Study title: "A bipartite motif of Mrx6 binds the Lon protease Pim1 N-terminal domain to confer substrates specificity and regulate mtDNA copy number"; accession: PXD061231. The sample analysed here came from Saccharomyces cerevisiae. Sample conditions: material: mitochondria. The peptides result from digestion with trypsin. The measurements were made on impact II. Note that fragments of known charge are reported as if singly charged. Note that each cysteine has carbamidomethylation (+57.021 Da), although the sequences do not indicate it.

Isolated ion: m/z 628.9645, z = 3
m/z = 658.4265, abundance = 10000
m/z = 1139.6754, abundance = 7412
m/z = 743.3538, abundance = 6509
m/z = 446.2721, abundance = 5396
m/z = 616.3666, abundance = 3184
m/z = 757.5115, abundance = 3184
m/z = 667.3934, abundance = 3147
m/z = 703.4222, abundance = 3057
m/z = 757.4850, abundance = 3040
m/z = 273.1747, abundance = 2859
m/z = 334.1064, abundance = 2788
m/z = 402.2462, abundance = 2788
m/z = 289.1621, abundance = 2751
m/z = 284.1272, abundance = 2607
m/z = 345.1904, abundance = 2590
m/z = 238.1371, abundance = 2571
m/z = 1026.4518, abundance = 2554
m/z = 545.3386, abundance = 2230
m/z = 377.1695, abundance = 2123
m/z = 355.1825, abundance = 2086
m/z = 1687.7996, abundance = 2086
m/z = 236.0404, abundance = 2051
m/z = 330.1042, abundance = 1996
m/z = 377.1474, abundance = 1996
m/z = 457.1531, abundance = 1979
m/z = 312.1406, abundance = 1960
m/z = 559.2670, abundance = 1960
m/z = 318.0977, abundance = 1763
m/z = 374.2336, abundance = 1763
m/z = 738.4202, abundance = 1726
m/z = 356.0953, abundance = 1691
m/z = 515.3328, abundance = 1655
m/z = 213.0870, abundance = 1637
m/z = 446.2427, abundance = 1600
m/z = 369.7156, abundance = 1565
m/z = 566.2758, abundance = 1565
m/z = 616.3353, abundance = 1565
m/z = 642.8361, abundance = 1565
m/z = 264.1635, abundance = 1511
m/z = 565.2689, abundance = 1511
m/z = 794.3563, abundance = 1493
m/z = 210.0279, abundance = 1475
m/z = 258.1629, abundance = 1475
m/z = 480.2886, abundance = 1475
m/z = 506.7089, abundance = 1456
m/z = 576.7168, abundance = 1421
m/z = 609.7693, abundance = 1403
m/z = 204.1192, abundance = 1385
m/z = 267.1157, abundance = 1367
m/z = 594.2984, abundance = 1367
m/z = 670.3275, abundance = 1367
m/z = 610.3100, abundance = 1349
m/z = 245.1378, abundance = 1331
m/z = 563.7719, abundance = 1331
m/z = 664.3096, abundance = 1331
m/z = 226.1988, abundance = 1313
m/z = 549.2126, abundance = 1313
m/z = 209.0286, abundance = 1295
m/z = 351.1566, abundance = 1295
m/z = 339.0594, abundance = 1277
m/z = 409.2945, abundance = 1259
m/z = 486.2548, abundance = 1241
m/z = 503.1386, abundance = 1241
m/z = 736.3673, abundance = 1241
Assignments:
- y2+, 289.1621
- y3+, 402.2462
- y4+, 515.3328
- y6+, 703.4222
- b6+, 794.3563
Call: VTFWEMSDDASTLLNR
Confidence: fairly confident
Formula: C82H125N21O28S; Theoretical neutral mass: 1883.8724 Da; Mass error: -0.4 ppm; Intensity explained: 8%; Bonds covered: 5 of 15; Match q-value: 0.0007; Protein: Membrane-anchored lipid-binding protein SIP3 (SIP3, P38717); Precursor neutral mass: 1883.872 Da